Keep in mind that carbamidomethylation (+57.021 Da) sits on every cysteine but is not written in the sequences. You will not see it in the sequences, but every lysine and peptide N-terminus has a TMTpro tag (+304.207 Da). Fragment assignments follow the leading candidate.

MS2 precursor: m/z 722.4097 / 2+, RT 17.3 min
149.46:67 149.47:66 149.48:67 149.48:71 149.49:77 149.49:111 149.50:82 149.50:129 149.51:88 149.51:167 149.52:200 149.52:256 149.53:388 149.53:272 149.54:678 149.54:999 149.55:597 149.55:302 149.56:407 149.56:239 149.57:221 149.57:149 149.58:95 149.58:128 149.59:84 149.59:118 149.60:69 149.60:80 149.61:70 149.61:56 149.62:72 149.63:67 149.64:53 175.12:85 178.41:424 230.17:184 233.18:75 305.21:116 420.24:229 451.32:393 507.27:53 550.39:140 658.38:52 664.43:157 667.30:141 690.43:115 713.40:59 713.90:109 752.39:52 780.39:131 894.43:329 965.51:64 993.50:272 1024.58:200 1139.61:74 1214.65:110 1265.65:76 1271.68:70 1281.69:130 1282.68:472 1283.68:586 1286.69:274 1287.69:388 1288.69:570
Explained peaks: 451.32: y1; 550.39: y2; 664.43: y3; 1024.58: y6; 420.24: b1; 507.27: b2; 667.30: b3; 780.39: b4; 894.43: b5; 993.50: b6; 752.39: a4; 965.51: a6; 713.40: precursor-H2O(2+); 713.90: precursor-NH3(2+); 305.21: whole tag
Candidate peptides: {"DSCLNVK": "very strong"}
Mods: only the fixed ones
Molecular formula: C49[13C]14H108N12[15N]4O19S
Explained intensity: 19%
Backbone bonds with an ion: 6 of 6
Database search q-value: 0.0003
Protein's organism: Homo sapiens

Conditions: This sample is of Homo sapiens origin. Conditions of this sample: strain: HCT116; material: cell lysate; extract: soluble fraction after 48-58 °C heat gradient; multiplexed treatments: water control, O-acetyl-ADP-ribose, ADP-ribose, nicotinamide, NAD, AMP (1 mM each). Cleavage enzyme: trypsin. Acquired on Orbitrap Fusion Lumos with HCD.